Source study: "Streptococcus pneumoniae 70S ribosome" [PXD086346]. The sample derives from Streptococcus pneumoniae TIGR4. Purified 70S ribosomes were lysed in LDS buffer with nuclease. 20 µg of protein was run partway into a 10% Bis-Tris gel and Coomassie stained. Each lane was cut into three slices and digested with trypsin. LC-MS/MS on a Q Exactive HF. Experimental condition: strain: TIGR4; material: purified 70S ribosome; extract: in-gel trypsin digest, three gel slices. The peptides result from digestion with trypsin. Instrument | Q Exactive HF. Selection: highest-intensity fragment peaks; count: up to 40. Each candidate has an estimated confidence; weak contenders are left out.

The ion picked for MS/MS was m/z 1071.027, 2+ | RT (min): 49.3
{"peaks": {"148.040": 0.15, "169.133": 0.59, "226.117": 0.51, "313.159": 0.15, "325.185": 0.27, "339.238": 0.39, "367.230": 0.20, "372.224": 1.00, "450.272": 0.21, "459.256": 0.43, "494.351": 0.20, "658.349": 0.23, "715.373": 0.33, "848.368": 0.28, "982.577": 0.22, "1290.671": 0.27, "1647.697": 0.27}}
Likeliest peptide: LGPVQYEGNHAM[Oxidation]LGAQSPQK - very likely, 90%
Modified residues: oxidation on M12
Elemental formula: C92H145N27O30S
Matched intensity: 50%
From protein: ATP-dependent zinc metalloprotease FtsH (ftsH, O69076)
Residues: 546-565
Observed mass: 2140.039 Da
Identified fragments:
y3+	372.224
y4+	459.256
y7+	715.373
b4+	367.230
b6+	658.349
a4+	339.238
PVQ internal	325.185